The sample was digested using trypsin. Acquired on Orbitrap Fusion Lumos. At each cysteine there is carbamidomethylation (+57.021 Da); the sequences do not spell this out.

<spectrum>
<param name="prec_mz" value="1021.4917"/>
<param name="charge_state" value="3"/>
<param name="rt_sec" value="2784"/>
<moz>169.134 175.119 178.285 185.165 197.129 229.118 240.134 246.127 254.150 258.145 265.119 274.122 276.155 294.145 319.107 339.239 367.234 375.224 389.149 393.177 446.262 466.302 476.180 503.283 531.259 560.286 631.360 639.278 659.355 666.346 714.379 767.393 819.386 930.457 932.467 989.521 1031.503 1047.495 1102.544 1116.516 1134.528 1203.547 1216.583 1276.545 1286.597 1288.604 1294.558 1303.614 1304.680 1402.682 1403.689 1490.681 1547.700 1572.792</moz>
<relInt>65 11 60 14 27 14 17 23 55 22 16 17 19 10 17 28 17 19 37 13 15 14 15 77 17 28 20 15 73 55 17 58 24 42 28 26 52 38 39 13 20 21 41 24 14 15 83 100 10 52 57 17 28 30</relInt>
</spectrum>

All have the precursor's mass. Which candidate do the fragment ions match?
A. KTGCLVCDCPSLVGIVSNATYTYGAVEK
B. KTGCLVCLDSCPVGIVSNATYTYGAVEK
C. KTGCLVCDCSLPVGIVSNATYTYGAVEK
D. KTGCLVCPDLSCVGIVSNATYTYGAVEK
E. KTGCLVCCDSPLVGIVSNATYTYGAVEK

KTGCLVCLDSCPVGIVSNATYTYGAVEK, option B. Matched b and y fragment ions: 18 for A, 22 for B, 19 for C, 18 for D and 18 for E.

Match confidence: 99%
Peak identities: 1303.61 = y12, 1294.56 = b11, 503.28 = y5, 659.36 = b6, 169.13 = int(PV-CO), 767.39 = y7, 1403.69 = y13 iso1, 254.15 = int(PVG), 666.35 = y6, 1402.68 = y13, 1031.50 = y9, 930.46 = y8, 1216.58 = y11, 1102.54 = y10, 1047.50 = b9, 389.15 = int(CLD), 1572.79 = y15, 560.29 = b5, 932.47 = b8, 1547.70 = b14, 197.13 = int(PV), 819.39 = b7, 1276.55 = b11-H2O, 246.13 = int(CL-CO), 258.15 = y2-H2O, 1134.53 = b10, 631.36 = a6, 276.16 = y2, 375.22 = y3, 367.23 = int(PVGI), 274.12 = int(CL), 1490.68 = b13, 319.11 = int(TGC), 265.12 = int(TY), 476.18 = int(CLDS), 446.26 = y4, 229.12 = int(LD), 466.30 = int(PVGIV), 1286.60 = y12-NH3, 1116.52 = b10-H2O, 393.18 = int(TYGA)